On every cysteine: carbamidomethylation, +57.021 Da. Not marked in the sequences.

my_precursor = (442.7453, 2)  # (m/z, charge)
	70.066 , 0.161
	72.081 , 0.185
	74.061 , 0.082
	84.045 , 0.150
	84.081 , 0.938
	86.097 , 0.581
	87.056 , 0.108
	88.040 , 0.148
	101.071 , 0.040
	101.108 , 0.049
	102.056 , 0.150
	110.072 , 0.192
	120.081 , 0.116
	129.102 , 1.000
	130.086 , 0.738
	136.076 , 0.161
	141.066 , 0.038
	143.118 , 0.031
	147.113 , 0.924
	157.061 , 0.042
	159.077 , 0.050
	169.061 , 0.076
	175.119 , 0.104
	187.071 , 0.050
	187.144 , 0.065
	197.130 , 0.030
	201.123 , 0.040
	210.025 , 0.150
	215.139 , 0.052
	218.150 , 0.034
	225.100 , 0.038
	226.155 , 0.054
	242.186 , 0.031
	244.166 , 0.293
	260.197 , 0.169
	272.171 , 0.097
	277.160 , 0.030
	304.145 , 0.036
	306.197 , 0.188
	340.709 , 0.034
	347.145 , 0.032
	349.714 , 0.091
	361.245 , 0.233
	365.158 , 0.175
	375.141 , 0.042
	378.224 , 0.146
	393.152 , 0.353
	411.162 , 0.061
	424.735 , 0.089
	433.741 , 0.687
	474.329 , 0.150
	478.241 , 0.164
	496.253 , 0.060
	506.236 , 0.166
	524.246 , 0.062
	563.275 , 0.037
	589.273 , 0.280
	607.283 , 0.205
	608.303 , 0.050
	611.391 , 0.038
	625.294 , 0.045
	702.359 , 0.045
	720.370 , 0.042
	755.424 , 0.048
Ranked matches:
#1 EGSHITLK	99%
PTMs: none
Chemical formula: C38H65N11O13
Bonds covered: 7 of 7
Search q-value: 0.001
Observed mass: 883.476 Da
Specificity: one end was not made by the enzyme
Assignments:
* 147.113 = y1
* 260.197 = y2
* 361.245 = y3
* 474.329 = y4
* 611.391 = y5
* 306.197 = y5(2+)
* 349.714 = y6(2+)
* 378.224 = y7(2+)
* 187.071 = b2
* 411.162 = b4
* 524.246 = b5
* 625.294 = b6
* 129.102 = y1-H2O
* 130.086 = y1-NH3
* 242.186 = y2-H2O
* 340.709 = y6-H2O(2+)
* 169.061 = b2-H2O
* 393.152 = b4-H2O
* 506.236 = b5-H2O
* 607.283 = b6-H2O
* 304.145 = b6-H2O(2+)
* 720.370 = b7-H2O
* 102.056 = a1
* 159.077 = a2
* 496.253 = a5
* 433.741 = p-H2O(2+)
* 187.144 = int. IT-CO
* 197.130 = int. IT-H2O
* 215.139 = int. IT
* 225.100 = int. SH
* 74.061 = T immonium
* 84.045 = E-H2O immonium
* 84.081 = K-NH3 immonium
* 86.097 = L/I immonium
* 101.108 = K immonium
* 110.072 = H immonium

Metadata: The biological source of the sample is Segatella baroniae B14. The proteins had been digested by trypsin. Setup: Q Exactive HF, HCD.